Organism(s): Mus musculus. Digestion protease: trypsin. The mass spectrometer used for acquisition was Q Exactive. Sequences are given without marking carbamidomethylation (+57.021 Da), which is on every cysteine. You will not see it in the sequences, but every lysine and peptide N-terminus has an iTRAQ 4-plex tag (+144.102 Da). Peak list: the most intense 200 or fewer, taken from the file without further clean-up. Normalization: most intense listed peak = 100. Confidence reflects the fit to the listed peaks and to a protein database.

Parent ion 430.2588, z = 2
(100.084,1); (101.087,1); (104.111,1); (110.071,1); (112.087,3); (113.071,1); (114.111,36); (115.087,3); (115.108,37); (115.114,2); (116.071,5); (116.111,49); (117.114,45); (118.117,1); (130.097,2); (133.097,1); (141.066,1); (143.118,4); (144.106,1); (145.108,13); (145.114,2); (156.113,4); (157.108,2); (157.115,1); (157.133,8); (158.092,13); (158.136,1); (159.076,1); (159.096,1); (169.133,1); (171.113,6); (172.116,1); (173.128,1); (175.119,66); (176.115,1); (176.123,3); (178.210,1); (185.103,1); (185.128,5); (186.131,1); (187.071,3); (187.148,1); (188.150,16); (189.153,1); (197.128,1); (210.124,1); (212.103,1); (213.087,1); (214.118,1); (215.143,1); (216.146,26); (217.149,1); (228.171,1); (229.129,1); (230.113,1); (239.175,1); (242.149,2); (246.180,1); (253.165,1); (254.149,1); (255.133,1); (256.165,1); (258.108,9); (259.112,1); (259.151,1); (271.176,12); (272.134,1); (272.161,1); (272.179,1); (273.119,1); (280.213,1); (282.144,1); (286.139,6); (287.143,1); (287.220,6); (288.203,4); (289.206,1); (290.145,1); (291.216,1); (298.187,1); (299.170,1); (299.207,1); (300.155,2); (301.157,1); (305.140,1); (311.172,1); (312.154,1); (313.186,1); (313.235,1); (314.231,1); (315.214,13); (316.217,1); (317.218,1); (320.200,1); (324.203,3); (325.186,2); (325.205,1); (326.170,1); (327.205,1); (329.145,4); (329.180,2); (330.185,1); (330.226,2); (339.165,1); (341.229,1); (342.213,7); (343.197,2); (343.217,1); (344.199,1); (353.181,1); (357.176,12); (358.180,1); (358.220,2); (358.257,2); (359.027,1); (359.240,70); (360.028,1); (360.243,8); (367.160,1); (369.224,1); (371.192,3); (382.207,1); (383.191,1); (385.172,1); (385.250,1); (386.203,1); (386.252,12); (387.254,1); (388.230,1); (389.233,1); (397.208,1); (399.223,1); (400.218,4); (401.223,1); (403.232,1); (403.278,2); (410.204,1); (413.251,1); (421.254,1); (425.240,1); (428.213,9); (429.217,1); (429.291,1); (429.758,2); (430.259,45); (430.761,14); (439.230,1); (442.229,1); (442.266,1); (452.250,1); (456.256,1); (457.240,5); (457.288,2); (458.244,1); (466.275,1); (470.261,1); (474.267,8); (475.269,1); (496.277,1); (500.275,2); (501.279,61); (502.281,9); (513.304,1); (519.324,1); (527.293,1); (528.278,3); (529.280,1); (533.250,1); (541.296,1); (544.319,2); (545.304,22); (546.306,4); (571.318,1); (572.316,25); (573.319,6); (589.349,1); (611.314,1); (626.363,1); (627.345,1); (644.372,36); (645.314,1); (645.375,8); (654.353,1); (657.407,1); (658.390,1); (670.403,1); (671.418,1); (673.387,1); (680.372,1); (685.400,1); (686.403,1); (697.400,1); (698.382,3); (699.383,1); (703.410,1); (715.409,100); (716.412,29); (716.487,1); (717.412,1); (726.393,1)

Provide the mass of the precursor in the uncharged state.
858.503 Da, i.e. (m/z − 1.00728) × 2.

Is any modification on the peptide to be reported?
No, there is none to report.

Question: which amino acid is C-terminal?
It is arginine (R).

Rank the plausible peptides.
AVADAIR [99%]

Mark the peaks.
y3	359.240
y1	175.119
b4	501.279
reporter ion	116.111
reporter ion	117.114
parent^2	430.259
reporter ion	115.108
reporter ion	114.111
y6	644.372
b1	216.146
b5	572.316
y5	545.304
a1	188.150
parent^2 iso1	430.761
y1-NH3	158.092
intact tag	145.108
b2	315.214
b3	386.252
y2-NH3	271.176
internal-VADA	357.176
internal-ADA	258.108
b4 iso1	502.281
y6 iso1	645.375
y3 iso1	360.243
y4	474.267
internal-AI-CO	157.133
y3-NH3	342.213
internal-VA	171.113
internal-VAD	286.139
a2	287.220
b5 iso1	573.319
internal-AI	185.128
y4-NH3	457.240
internal-VA-CO	143.118
y2	288.203
y5 iso1	546.306
y5-NH3	528.278
imm. R-NH3	112.087
internal-ADAI	371.192
y1 iso1	176.123
internal-AD	187.071
internal-DAI	300.155
a3	358.257
y1-H2O	157.108
a5	544.319
reporter ion	115.114
b6	685.400
internal-VADA iso1	358.180
y6-NH3	627.345
b1 iso1	217.149
b3 iso1	387.254
y2-NH3 iso1	272.179
b2 iso1	316.217
y4 iso1	475.269
internal-ADA iso1	259.112
y4-NH3 iso1	458.244
y3-H2O	341.229
a1 iso1	189.153
y5-NH3 iso1	529.280
internal-AD-CO	159.076
internal-AI-CO iso1	158.136
y4-H2O	456.256
y3-NH3 iso1	343.217
reporter ion iso1	118.117
y1-NH3 iso1	159.096
b6 iso1	686.403
y5-H2O	527.293
parent-H2O^2	421.254
y6-H2O	626.363
internal-VAD iso1	287.143
internal-AI iso1	186.131
y2 iso1	289.206
internal-DAI iso1	301.157
a6	657.407
internal-VA iso1	172.116

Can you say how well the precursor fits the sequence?
The calculated value is m/z 430.2595, and the resulting error is -1.7 ppm.

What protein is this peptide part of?
T-complex protein 1 subunit delta (Cct4, P80315), residues 43 to 49.